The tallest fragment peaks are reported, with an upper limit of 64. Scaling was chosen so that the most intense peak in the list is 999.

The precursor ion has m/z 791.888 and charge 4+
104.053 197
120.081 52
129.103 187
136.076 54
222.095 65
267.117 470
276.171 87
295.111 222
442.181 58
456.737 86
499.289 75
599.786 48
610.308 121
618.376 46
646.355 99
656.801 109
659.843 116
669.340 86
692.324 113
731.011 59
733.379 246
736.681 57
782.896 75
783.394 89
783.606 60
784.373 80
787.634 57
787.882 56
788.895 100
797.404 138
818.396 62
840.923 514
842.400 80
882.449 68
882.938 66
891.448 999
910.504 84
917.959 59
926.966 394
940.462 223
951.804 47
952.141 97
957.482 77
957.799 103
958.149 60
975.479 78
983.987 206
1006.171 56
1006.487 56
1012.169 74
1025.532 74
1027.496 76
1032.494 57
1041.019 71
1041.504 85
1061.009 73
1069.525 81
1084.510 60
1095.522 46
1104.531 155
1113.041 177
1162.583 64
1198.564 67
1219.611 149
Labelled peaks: y7 910.504, y8 +D 1025.532, y9 +H 1162.583, y10 +G 1219.611, y10++ 610.308, y11++ +V 659.843, y12++ +F 733.379, y13++ +Q 797.404, y14++ +S 840.923, y15++ +T 891.448, y16++ +A 926.966, y17++ +N 983.987, y18++ +N 1041.019, y19++ +G 1069.525, y20++ +S 1113.041, y26+++ 957.482, b2 +MY 295.111, b3 +F 442.181, b5 +KV 669.340, b6 +D 784.373, b8 +GV 940.462, b9 +S 1027.496, b10 +G 1084.510, b11 +N 1198.564, b11++ 599.786, b12++ +N 656.801, b13++ +A 692.324, y1-H2O 129.103, y13-NH3++ 788.895, y15-H2O++ 882.449, y15-NH3++ 882.938, y16-H2O++ 917.959, y17-NH3++ 975.479, y18-NH3++ 1032.494, y19-NH3++ 1061.009, y20-NH3++ 1104.531, a2 267.117, prec-NH3++++ 787.634, internal-FK 276.171, imm. M 104.053, imm. F 120.081, imm. Y 136.076, prec-NH3++++ isotope 787.882
Proposed sequence: MYFKVDGVSGNNATSQFVGHDTTREYLK (prob. 0.99)
PTMs: none | Elemental formula: C139H210N38O45S | Calculated mass: 3163.5033 Da | Matched intensity: 81% | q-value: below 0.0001 | Protein match: Small ribosomal subunit protein eS1 (rps3ae, Q6LZG0) | Species: Methanococcus maripaludis | Measured neutral mass: 3163.523 Da

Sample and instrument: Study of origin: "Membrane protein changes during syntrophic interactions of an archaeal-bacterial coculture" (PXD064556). The study covers Nitratidesulfovibrio vulgaris str. Hildenborough and Methanococcus maripaludis S2. Recorded for this sample: treatment: monoculture; material: whole cells; medium: CCMA medium, anaerobic, 37 °C; time: stationary phase. The protease used was trypsin. Instrument: Orbitrap Exploris 480; fragmentation: HCD.